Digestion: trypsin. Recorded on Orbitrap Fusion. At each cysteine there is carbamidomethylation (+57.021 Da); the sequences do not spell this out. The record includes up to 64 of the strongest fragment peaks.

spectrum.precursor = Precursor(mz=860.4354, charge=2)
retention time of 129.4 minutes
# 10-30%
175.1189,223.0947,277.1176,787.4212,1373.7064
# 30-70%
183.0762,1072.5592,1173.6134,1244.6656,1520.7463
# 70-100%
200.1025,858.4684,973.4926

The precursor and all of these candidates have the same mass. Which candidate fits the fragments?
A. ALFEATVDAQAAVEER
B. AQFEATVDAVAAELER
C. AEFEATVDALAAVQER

B fits best. Count the b and y ions that match: 1 for A, 10 for B and 1 for C.

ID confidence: 90%
Peak assignments: y9 (973.4926), b2 (200.1025), y8 (858.4684), y11 (1173.6134), y14 (1520.7463), y12 (1244.6656), y10 (1072.5592), b2-NH3 (183.0762), y13 (1373.7064), y1 (175.1189), y7 (787.4212), internal FE (277.1176)